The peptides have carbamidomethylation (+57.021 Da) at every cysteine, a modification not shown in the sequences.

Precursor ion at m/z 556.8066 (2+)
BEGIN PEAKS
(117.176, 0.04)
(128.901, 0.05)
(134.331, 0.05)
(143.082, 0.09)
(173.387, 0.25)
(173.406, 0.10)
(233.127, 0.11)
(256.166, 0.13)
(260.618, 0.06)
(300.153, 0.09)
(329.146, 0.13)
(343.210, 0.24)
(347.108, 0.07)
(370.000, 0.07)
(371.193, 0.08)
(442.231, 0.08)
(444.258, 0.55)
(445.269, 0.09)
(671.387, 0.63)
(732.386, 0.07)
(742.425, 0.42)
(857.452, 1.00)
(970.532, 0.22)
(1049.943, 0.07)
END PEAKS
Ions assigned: 343.210: y3, 444.258: y4, 671.387: y6, 742.425: y7, 857.452: y8, 970.532: y9, 143.082: b2, 256.166: b3, 371.193: b4, 442.231: b5
Putative peptide: AAIDANITPAR
Reliability: 99%
Molecular formula: C47H81N15O16
Calculated mass: 1111.5986 Da
Error: +0.1 ppm
Intensity explained: 74%
Backbone bonds with an ion: 6 of 10
Source protein: Aspartyl/glutamyl-tRNA(Asn/Gln) amidotransferase subunit B (gatB, A0A0D8FYL8)
Position in protein: 343-353
Protein's organism: Ferrimicrobium acidiphilum
Measured neutral mass: 1111.599 Da
Order not fixed by the main ion series: N6-I7, P9-R11

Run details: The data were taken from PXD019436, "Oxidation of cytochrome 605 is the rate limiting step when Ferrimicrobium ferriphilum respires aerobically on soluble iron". The material is from Ferrimicrobium acidiphilum DSM 19497. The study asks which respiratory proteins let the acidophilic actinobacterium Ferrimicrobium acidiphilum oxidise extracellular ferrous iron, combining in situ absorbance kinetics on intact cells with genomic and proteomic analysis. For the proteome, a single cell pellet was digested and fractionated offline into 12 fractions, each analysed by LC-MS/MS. Sample conditions: run type: fraction series; strain: DSM 19497; material: cells; fraction: basic reverse phase fraction 01. Enzyme: trypsin. Precursors were fragmented using HCD; instrument: Orbitrap Fusion.